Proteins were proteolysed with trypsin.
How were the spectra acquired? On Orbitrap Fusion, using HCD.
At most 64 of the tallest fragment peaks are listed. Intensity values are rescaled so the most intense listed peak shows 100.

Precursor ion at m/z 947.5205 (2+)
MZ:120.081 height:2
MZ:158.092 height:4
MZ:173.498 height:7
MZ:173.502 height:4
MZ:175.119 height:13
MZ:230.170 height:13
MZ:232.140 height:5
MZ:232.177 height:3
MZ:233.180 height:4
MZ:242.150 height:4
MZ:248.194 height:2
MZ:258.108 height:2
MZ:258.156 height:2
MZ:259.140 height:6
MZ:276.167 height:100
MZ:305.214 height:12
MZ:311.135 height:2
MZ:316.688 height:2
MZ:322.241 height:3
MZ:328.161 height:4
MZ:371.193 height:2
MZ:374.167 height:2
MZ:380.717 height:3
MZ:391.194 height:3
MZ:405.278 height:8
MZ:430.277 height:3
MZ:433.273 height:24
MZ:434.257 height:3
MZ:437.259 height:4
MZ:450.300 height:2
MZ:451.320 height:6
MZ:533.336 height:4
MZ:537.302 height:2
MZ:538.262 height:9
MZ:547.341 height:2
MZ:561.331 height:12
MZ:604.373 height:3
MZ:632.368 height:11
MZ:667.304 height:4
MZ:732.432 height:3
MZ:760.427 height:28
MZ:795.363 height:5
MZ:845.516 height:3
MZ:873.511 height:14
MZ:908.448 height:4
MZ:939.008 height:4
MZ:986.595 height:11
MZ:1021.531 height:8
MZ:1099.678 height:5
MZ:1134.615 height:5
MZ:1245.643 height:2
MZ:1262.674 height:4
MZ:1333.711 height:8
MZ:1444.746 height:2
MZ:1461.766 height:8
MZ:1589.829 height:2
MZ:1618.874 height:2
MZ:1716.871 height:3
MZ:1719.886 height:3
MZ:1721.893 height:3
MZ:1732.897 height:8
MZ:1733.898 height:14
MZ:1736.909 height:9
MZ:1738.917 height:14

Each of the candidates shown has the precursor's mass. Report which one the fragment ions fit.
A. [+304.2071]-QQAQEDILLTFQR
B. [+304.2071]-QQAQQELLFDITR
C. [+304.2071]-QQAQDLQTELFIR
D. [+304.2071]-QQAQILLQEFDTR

Option: D; peptide: [+304.2071]-QQAQILLQEFDTR.

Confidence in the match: 99%
Peak annotations:
y1	175.12
y2	276.17
y3	391.19
y4	538.26
y5	667.30
y6	795.36
y7	908.45
y8	1021.53
y9	1134.62
y10	1262.67
y11	1333.71
y12	1461.77
b1	433.27
b2	561.33
b3	632.37
b4	760.43
b5	873.51
b6	986.60
b7	1099.68
b11	1618.87
y1-NH3	158.09
y2-H2O	258.16
y2-NH3	259.14
y3-NH3	374.17
y10-NH3	1245.64
y12-NH3	1444.75
a1	405.28
a2	533.34
a3	604.37
a4	732.43
a5	845.52
p-NH3²⁺	939.01
internal QI	242.15
internal QE	258.11
internal QAQ	328.16
internal LQE	371.19
imm F	120.08
intact tag	305.21